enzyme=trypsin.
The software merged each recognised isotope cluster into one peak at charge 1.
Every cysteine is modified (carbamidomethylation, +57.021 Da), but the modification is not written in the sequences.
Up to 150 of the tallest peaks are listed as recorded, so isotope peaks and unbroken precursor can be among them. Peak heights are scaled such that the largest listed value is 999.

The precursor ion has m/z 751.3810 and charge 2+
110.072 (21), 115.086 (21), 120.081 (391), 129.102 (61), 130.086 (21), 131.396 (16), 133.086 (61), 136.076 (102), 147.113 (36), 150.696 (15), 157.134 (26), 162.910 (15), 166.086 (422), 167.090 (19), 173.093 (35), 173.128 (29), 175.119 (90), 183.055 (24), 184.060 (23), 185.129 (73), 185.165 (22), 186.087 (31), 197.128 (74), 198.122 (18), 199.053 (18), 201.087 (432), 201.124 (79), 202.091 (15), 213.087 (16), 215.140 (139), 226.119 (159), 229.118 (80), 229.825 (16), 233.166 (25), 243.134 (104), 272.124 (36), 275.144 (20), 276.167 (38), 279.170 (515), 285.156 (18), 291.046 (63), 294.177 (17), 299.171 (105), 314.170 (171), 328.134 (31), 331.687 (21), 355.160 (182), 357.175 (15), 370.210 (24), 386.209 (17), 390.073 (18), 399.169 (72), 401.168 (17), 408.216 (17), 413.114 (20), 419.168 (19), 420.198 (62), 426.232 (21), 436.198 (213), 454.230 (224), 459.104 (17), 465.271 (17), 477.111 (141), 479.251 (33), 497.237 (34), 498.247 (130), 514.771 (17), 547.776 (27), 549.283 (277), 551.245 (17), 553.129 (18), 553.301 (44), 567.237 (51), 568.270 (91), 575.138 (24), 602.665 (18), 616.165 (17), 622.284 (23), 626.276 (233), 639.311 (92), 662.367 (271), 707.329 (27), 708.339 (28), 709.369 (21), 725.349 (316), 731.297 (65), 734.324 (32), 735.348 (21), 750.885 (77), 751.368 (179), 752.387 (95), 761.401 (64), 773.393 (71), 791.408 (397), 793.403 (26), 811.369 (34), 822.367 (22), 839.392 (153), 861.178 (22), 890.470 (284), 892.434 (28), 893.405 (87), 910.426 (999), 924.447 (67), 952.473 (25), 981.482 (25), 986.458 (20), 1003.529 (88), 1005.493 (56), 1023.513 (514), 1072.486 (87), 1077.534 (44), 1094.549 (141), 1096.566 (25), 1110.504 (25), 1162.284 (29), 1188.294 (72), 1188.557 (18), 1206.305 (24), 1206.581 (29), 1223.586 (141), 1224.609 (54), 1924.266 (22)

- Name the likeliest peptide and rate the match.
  {"VGDPQEVNAIAELF": "99%"}

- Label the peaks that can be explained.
  910.426  b9
279.170  y2
1023.513  b10
201.087  internal-AE
166.086  y1
120.081  Imm-F
725.349  b7
626.276  b6
454.230  internal-PQEV
355.160  internal-PQE
314.170  internal-IAE
226.119  internal-PQ
839.392  b8
1094.549  b11
1223.586  b12
215.140  internal-EL-28
299.171  internal-NAI
243.134  internal-EL
639.311  internal-PQEVNA
568.270  internal-PQEVN
893.405  b9-17
229.118  internal-EV
201.124  internal-EV-28
185.129  internal-AI
129.102  a2
1005.493  b10-18
1077.534  b11-17
272.124  b3
173.093  internal-AE-28
497.237  b5
479.251  y4
186.087  internal-NA
707.329  b7-18
157.134  internal-AI-28
370.210  internal-NAIA
822.367  b8-17
167.090  y1 isotope
285.156  internal-VNA
408.216  y3
213.087  internal-DP
357.175  internal-QEV
202.091  internal-AE isotope

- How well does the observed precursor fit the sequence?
  Referenced to the computed m/z of 751.3803, the error is +0.9 ppm.

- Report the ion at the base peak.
  Ion: b9. m/z: 910.426. Corresponds to the first 9 residues (VGDPQEVNA), charge 1+.

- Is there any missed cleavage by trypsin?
  Missed sites: 0.